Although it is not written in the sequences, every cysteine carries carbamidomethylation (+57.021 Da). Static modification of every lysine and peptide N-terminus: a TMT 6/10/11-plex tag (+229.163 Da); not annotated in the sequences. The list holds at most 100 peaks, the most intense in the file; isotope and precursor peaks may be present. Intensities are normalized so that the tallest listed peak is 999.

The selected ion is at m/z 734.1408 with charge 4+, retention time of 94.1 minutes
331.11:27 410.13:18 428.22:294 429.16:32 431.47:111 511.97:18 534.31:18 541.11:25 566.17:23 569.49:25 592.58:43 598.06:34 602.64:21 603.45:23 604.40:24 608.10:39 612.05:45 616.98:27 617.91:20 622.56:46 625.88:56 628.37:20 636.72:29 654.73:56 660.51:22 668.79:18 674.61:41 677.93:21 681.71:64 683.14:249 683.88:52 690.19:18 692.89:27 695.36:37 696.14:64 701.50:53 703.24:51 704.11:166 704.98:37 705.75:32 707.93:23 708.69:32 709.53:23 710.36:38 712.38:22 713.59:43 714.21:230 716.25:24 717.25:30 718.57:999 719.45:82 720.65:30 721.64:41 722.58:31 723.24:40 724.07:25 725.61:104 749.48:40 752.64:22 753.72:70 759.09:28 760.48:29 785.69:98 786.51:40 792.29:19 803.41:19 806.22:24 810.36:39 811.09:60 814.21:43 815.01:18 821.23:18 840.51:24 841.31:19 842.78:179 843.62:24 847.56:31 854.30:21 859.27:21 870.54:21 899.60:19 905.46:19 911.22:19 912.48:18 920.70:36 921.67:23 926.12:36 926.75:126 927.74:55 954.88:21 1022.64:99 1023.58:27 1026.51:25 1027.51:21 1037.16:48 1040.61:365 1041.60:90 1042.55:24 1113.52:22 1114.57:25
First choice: LEYNYNSHNVYIM(ox)ADKQK
Est. probability: 99%
Mods: oxidation on M13
Formula: C123[13C]12H208N29[15N]3O38S
Calculated monoisotopic mass: 2932.5362 Da
Error: -0.7 ppm
Share of listed intensity explained: 12%
Bonds covered: 6 of 17
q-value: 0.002
Taxon: Aequorea victoria
Order taken from the database: L1-N4, Y5-N6, V10-D15, K16-K18
Labelled peaks: 431.47 is y3++ | 785.69 is y9++ | 842.78 is y10++ | 749.48 is b4 | 1026.51 is b6 | 1113.52 is b7 | 683.14 is b9++

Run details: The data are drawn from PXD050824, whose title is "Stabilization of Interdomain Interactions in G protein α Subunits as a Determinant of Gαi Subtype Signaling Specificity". organism=Homo sapiens. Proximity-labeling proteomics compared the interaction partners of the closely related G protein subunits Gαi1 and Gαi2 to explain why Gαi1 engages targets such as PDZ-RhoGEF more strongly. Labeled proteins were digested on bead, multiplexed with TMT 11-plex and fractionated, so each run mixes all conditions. The protein sample was treated with trypsin for digestion. Instrument: Orbitrap Fusion, CID. MS2 resolution: low (0.5 m/z tolerance).